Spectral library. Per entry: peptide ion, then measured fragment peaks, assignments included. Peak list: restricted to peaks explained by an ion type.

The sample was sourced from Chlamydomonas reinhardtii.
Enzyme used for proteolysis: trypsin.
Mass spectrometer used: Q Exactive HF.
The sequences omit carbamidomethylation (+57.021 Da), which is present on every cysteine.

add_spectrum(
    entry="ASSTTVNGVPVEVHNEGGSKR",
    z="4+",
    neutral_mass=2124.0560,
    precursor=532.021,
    mz=[110.072, 159.076, 169.134, 175.119, 197.128, 326.171, 348.165, 366.174, 436.894, 442.720, 504.280, 606.311, 633.327, 718.332, 730.340, 747.376, 868.426, 884.435, 983.508, 1094.529, 1112.540, 1308.663],
    intensity=[16, 17, 36, 49, 33, 69, 54, 30, 105, 77, 58, 81, 106, 109, 92, 382, 114, 659, 221, 116, 131, 1000],
    annotation=["imm. H", "b2+", "int(VP-CO)", "y1+", "int(VP)", "int(PVE)", "int(EVH-H2O)", "int(EVH)", "y12+++", "y8++", "y5+", "y11++", "y6+", "b8+", "y7-NH3+", "y7+", "b18++", "y8+", "y9+", "y10-H2O+", "y10+", "y12+"]
)
Estimated confidence: 99%